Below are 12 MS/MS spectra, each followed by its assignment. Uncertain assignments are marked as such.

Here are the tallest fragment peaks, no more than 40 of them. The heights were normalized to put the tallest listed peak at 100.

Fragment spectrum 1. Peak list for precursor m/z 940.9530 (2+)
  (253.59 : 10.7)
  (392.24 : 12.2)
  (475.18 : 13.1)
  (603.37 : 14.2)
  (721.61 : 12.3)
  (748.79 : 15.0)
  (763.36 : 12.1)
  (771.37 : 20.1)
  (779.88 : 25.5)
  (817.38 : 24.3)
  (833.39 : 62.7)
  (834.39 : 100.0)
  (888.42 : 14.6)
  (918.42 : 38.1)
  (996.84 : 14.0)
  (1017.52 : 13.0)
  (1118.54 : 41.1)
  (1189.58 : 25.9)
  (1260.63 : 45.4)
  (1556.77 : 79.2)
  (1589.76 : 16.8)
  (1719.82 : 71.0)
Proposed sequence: KYEAEAATVTEAVNGD(cam)R (20%) or KYEAEAATVTE(cam)AVNGDR (15%)
Positional isomers that this scan does not fully resolve.
Peak assignments (best match):
b7	763.36
y7	817.38
y8	918.42
y10	1118.54
y11	1189.58
y12	1260.63
y15	1589.76

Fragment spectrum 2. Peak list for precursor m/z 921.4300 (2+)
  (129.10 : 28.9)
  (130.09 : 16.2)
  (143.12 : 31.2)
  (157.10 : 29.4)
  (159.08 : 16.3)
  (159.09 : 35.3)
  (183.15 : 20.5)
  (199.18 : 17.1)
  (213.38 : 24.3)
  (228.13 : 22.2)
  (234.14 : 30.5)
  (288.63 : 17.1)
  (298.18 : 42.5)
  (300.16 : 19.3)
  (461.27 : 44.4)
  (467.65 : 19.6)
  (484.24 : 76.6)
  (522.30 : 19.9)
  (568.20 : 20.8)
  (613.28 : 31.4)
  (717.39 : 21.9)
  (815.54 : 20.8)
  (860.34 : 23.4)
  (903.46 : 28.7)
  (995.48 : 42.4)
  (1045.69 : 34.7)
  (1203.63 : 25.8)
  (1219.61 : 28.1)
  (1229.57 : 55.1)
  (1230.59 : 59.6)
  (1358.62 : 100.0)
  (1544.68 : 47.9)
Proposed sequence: SPIE(cam)ESFYDNAANLSK (40%)
Peak assignments:
y1-H2O	129.10
y1-NH3	130.09
a2	157.10
internal NL	228.13
y2	234.14
b3	298.18
internal IE(cam)	300.16
y4	461.27
b4	484.24
b5	613.28
y7	717.39
y9	995.48
y11	1229.57
y12	1358.62
y13	1544.68

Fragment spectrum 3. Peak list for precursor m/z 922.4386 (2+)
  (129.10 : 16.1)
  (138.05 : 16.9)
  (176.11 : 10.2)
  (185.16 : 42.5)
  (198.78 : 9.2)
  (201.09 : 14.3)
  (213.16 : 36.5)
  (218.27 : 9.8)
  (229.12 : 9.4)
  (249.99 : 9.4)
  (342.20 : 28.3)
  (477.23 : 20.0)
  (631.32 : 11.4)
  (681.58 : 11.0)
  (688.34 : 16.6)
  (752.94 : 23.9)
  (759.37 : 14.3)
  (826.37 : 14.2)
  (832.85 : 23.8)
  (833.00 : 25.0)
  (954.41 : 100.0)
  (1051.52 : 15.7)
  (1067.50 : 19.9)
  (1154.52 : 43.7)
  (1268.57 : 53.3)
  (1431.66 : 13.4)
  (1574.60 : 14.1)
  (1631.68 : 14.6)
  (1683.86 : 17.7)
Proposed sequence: IVEAYNSIGAS(fo)YANTDK (85%)
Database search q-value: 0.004
Peak assignments:
y1-H2O	129.10
a2	185.16
internal EA	201.09
b2	213.16
internal VE	229.12
b3	342.20
y4	477.23
b7-H2O	759.37
y7	826.37
y9	954.41
y10	1067.50
y11	1154.52
y12	1268.57
y13	1431.66

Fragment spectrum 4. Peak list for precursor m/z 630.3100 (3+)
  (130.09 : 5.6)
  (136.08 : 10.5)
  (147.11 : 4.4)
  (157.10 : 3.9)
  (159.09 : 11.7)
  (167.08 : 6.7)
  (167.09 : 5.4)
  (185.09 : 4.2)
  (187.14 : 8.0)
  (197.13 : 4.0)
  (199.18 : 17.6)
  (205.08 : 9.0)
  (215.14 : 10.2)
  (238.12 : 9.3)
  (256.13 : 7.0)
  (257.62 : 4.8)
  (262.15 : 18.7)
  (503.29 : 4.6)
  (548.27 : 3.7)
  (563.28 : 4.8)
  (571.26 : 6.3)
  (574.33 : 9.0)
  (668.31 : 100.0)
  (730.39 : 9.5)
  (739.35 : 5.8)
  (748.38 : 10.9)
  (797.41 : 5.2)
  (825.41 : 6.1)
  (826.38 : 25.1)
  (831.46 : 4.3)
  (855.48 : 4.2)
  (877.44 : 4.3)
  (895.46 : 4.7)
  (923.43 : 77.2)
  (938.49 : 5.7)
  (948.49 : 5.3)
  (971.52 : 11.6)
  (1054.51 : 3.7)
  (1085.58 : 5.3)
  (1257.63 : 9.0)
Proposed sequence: (fo)-IDKYVTFAPSAPGHDSR (80%)
Peak assignments:
Y immonium	136.08
internal PS-CO	157.10
internal PS-H2O	167.08
internal PS	185.09
internal APS-H2O	238.12
internal APS	256.13
y4++	257.62
y2	262.15
b4	548.27
y5	571.26
y6	668.31
b6-H2O	730.39
y7	739.35
b6	748.38
y8	826.38
b7-H2O	877.44
b7	895.46
y9	923.43
b8-H2O	948.49

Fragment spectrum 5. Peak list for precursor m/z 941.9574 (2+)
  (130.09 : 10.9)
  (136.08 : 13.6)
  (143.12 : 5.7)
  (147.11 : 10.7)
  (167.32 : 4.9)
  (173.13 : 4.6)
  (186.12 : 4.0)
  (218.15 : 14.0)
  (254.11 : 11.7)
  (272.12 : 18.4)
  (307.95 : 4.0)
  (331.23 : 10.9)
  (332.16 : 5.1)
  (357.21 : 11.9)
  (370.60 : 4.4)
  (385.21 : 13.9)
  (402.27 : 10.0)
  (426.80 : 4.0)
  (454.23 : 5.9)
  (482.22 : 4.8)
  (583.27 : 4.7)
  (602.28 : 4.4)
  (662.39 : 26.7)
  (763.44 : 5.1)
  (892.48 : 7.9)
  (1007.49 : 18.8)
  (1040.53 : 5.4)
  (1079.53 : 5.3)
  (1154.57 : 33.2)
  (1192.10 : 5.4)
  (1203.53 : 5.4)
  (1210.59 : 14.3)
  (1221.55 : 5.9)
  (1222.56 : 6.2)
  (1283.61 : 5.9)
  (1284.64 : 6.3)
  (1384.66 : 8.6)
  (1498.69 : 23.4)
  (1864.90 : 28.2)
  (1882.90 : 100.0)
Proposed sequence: (fo)-KDINTEFDETPYALAK (80%) or K(fo)DINTEFDETPYALAK (5%)
Positional isomers that this scan does not fully resolve.
Peak assignments (best match):
y1-NH3	130.09
Y immonium	136.08
y1	147.11
y2	218.15
b2-H2O	254.11
b2	272.12
y3	331.23
a3	357.21
b3	385.21
y4	402.27
b4-NH3	482.22
b5-NH3	583.27
y6	662.39
y8	892.48
y9	1007.49
y10	1154.57
y11	1283.61
y12	1384.66
y13	1498.69
prec	1882.90

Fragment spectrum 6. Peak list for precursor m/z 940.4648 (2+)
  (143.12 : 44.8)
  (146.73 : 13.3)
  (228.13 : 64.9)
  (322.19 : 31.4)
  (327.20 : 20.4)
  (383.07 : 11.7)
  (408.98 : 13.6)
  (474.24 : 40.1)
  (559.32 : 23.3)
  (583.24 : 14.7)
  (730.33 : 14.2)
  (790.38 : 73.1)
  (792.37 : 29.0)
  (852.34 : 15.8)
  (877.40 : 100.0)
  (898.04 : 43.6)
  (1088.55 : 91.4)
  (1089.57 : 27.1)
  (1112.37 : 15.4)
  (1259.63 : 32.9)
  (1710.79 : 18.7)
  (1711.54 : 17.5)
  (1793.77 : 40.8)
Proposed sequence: (cam)-IGVM(ox)FGNPETTTGGNALK (40%)
Peak assignments:
a1	143.12
b2	228.13
b3	327.20
b4	474.24
y6	559.32
b7	792.37
y11	1088.55
y13	1259.63

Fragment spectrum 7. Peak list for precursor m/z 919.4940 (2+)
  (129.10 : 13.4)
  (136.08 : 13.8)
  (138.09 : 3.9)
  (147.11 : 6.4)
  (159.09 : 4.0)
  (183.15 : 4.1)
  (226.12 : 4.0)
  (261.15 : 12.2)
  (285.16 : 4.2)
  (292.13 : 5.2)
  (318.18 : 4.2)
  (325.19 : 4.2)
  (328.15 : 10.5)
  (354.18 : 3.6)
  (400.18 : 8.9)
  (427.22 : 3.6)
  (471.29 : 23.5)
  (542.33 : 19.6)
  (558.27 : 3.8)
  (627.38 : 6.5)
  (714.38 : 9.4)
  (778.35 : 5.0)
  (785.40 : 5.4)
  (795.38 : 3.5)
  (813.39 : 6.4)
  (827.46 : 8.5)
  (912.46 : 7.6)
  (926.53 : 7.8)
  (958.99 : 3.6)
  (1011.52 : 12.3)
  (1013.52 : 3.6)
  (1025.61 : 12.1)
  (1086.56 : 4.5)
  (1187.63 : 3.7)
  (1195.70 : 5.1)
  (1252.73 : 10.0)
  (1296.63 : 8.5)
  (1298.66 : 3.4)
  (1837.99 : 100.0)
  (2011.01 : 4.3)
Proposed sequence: (fo)-KAGDWGGIVVLGDAPINK (55%) or K(fo)AGDWGGIVVLGDAPINK (10%)
Positional isomers that this scan does not fully resolve.
Peak assignments (best match):
a1	129.10
y1	147.11
W immonium	159.09
y2	261.15
b3	285.16
internal PIN	325.19
b4	400.18
y4	471.29
y5	542.33
y7	714.38
a8	785.40
b8-H2O	795.38
b8	813.39
y8	827.46
b9	912.46
y9	926.53
b10	1011.52
y10	1025.61
y12	1195.70
y13	1252.73
prec	1837.99

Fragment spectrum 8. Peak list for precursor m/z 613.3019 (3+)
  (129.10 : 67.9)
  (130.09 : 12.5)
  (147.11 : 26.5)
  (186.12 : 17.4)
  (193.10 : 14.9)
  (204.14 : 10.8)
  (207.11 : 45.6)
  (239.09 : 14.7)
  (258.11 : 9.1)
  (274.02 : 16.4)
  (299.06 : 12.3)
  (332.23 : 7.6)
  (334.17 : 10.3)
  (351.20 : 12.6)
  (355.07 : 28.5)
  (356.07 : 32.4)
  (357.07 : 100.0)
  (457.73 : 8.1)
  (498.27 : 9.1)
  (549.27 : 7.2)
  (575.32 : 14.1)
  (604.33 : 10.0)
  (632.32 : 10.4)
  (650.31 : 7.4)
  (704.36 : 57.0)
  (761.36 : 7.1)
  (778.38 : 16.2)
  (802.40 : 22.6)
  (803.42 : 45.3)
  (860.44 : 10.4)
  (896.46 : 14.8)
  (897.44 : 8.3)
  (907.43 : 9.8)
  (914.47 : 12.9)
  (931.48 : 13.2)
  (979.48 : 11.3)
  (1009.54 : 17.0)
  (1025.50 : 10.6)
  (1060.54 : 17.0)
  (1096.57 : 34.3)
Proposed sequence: SFKE(cam)TQEQVENEGKK (50%) or (cam)-SFKETQEQVENEGKK (15%) or SFK(cam)ETQEQVENEGKK (10%)
Positional isomers that this scan does not fully resolve.
Peak assignments (best match):
y1-H2O	129.10
y1-NH3	130.09
y1	147.11
internal GK	186.12
a2	207.11
internal QE	258.11
y3	332.23
y8-NH3++	457.73
b4	549.27
y5	575.32
b5	650.31
y6	704.36
b6-NH3	761.36
b6	778.38
y13++	802.40
y7	803.42
b7	907.43
y8-NH3	914.47
y8	931.48
y9	1060.54

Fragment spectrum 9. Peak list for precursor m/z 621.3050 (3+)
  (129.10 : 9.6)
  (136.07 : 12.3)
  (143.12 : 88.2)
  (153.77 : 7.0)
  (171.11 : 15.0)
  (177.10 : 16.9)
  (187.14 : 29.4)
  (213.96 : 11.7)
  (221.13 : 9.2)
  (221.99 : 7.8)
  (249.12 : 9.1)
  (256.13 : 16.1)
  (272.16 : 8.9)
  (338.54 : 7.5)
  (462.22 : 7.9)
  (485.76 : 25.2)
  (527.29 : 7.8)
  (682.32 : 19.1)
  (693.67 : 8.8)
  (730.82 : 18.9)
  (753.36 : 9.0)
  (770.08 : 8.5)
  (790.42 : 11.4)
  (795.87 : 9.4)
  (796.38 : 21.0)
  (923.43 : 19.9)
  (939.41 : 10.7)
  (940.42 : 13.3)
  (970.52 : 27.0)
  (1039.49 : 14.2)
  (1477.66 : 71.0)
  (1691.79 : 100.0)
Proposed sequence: GITINTSHVE(cam)YETANR (35%)
Peak assignments:
Y immonium	136.07
a2	143.12
b2	171.11
b3	272.16
y11++	682.32
y12-NH3++	730.82
y6	753.36
y13++	795.87
y7	939.41
y12	1477.66
y14	1691.79

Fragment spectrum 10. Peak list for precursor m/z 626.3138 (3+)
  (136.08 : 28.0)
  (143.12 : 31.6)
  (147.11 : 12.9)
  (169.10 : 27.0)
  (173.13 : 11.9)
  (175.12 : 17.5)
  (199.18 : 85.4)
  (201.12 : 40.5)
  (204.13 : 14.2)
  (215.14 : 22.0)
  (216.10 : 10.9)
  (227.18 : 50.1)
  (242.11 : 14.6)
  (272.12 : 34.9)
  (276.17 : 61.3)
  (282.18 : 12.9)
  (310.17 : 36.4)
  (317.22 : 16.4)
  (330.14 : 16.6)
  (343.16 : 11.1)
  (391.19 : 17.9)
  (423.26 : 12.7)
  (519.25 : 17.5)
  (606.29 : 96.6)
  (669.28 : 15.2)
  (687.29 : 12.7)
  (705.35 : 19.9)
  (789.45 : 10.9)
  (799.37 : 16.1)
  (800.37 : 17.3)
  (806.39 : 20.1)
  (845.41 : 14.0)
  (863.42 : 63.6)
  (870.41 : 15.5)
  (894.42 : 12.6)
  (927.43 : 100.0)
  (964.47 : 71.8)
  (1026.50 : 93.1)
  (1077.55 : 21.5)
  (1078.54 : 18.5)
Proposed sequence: VD(cam)AEQSILTGTVSQDTR (55%) or (cam)-VDAEQSILTGTVSQDTR (15%)
Positional isomers that this scan does not fully resolve.
Peak assignments (best match):
internal SI-CO	173.13
y1	175.12
internal IL-CO	199.18
internal SI	201.12
internal LT	215.14
internal QS	216.10
internal IL	227.18
b2	272.12
y2	276.17
b3	343.16
y3	391.19
y4	519.25
y5	606.29
b6-H2O	669.28
b6	687.29
y6	705.35
b7	800.37
y7	806.39
y8-H2O	845.41
y8	863.42
y9	964.47
y10	1077.55

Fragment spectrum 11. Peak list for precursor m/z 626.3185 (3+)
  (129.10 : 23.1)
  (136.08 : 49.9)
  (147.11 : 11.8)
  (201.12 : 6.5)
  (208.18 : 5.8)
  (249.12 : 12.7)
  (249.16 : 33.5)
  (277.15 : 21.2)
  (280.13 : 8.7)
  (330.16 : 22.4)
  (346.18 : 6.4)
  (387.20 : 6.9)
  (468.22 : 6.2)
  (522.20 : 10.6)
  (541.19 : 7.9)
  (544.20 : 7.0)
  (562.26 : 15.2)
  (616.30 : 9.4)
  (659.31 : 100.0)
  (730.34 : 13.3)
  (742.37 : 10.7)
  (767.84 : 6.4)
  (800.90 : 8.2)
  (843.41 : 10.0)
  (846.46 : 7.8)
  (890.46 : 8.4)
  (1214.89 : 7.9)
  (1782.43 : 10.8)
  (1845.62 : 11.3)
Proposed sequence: YLVQKEEISQPSE(cam)NR (25%)
Peak assignments:
Y immonium	136.08
internal IS	201.12
a2	249.16
b2	277.15
y5++	330.16
y4	562.26
y5	659.31
y13++	800.90
b14-NH3++	843.41
b7	890.46

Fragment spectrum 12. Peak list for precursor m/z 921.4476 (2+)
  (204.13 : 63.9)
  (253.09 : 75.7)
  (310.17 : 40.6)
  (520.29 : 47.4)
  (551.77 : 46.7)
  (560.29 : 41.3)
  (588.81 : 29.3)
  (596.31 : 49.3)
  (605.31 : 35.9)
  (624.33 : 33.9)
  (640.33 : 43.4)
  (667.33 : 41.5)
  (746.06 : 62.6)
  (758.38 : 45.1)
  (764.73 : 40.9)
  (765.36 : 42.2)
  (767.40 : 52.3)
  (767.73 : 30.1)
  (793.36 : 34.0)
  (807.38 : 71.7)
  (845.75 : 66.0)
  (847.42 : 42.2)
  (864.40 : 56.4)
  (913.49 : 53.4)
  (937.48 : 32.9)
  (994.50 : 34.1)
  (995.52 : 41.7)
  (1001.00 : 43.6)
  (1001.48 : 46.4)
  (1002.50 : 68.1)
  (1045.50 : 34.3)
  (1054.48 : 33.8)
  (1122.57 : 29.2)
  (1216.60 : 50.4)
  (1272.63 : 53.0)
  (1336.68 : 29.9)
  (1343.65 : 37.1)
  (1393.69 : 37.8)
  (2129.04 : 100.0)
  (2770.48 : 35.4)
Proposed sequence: unassigned

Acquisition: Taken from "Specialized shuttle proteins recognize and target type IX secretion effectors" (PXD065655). Taxonomy: Flavobacterium johnsoniae. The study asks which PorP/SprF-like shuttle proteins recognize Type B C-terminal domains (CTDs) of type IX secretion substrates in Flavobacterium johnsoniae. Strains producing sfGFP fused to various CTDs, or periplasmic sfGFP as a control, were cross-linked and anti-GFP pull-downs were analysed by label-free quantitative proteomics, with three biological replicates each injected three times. Protease: trypsin. MS used: Q Exactive Plus. Note that fragments of known charge are reported as if singly charged.